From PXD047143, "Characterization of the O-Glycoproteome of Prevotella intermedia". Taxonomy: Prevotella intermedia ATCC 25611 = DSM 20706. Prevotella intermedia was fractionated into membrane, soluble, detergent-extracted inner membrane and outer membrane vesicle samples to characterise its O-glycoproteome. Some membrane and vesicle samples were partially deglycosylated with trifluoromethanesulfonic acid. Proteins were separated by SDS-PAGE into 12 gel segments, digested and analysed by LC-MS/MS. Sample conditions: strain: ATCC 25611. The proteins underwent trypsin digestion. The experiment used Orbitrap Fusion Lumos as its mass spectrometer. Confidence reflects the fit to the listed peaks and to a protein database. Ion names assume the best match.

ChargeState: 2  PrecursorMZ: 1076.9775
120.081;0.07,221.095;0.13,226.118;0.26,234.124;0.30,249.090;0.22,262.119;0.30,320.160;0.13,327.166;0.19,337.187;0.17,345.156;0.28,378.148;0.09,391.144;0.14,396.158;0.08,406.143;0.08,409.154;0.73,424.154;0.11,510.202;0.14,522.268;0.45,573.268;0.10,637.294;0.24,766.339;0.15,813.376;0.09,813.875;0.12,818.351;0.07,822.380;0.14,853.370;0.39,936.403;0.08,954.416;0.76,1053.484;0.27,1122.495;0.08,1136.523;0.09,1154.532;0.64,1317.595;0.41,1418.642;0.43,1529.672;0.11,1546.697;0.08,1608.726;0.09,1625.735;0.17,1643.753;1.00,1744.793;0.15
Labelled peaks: 1643.753 -> y14; 954.416 -> y8; 409.154 -> b3; 1154.532 -> y10; 522.268 -> y4; 1418.642 -> y12; 1317.595 -> y11; 853.370 -> y7; 262.119 -> b2; 234.124 -> a2; 345.156 -> b3-CH4SO; 1053.484 -> y9; 226.118 -> int PQ; 637.294 -> y5; 249.090 -> int M(ox)T; 327.166 -> int TPQ; 337.187 -> y2; 1625.735 -> y14-H2O; 766.339 -> y6; 1744.793 -> y15; 391.144 -> b3-H2O; 510.202 -> b4; 822.380 -> y14²⁺; 221.095 -> int M(ox)T-CO; 320.160 -> y2-NH3; 813.875 -> y14-NH3²⁺; 1529.672 -> y13-NH3; 1136.523 -> y10-H2O; 813.376 -> y14-H2O²⁺; 378.148 -> int FM(ox)T-H2O; 1546.697 -> y13; 936.403 -> y8-H2O; 396.158 -> int FM(ox)T; 120.081 -> imm. F; 818.351 -> b7-H2O
Candidate: NFM(ox)TPQTYTVTSEDGQW(kyn)K (strong, 90%)
PTMs: oxidation on M3 and oxidation to kynurenine on W17; Calculated monoisotopic mass: 2151.9419 Da; Precursor mass error: -0.7 ppm; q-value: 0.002; Observed mass: 2151.940 Da; Stretches of unproven order: N1-F2, G15-Q16, W17-K18